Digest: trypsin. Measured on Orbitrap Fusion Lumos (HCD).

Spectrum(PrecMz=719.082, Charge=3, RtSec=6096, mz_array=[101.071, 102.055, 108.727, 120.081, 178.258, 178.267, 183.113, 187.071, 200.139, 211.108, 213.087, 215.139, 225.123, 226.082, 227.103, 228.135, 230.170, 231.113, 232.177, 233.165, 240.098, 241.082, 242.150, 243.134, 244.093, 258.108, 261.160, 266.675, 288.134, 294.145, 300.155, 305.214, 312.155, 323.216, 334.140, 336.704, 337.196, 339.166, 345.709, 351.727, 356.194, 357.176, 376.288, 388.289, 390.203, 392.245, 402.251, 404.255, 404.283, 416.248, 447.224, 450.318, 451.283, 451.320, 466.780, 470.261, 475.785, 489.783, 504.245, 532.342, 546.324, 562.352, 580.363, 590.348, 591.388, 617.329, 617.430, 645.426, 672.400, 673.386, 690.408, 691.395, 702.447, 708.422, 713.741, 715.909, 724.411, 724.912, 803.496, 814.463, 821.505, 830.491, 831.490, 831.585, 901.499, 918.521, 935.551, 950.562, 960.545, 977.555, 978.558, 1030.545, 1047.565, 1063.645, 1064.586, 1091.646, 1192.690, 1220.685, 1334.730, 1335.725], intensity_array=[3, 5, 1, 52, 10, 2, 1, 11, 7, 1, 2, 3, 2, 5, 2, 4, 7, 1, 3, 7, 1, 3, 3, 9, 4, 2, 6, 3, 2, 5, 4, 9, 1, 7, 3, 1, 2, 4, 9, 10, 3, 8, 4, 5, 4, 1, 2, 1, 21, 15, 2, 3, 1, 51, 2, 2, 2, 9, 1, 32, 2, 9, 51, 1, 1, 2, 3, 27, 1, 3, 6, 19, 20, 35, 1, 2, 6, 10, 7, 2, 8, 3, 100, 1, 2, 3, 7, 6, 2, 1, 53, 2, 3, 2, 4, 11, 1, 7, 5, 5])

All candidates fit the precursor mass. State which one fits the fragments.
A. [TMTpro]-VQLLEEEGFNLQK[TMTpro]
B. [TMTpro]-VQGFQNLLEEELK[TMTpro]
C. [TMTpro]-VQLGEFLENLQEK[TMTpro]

The answer is [TMTpro]-VQLGEFLENLQEK[TMTpro], option C. Matched b and y ions per candidate: 4 for A, 3 for B and 15 for C.

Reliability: 99%
Explained peaks: y1 = 451.320, y2 = 580.363, y3 = 708.422, y4 = 821.505, y5 = 935.551, y6 = 1064.586, b1 = 404.283, b2 = 532.342, b3 = 645.426, b4 = 702.447, b5 = 831.490, b6 = 978.558, b7 = 1091.646, b8 = 1220.685, b9 = 1334.730, y2-18 = 562.352, y3-18 = 690.408, y3-17 = 691.395, y3-18^2+ = 345.709, y4-18 = 803.496, y4-18^2+ = 402.251, y5-17 = 918.521, y6-17 = 1047.565, b5-17 = 814.463, b6-18 = 960.545, a1 = 376.288, a3 = 617.430, a6 = 950.562, a7 = 1063.645, a8 = 1192.690, internal GE = 187.071, internal NL-28 = 200.139, internal LE-28 = 215.139, internal LE-18 = 225.123, internal EN-18 = 226.082, internal NL = 228.135, internal FL-28 = 233.165, internal QE-18 = 240.098, internal QL = 242.150, internal LE = 243.134, internal EN = 244.093, internal QE = 258.108, internal FL = 261.160, internal LGE = 300.155, internal GEF = 334.140, internal LEN-18 = 339.166, internal NLQ = 356.194, internal LEN = 357.176, internal EFL = 390.203, internal LGEF = 447.224, internal LENL = 470.261, internal FLEN = 504.245, immonium Q = 101.071, immonium E = 102.055, immonium F = 120.081, tag ion = 305.214, b9 M+1 = 1335.725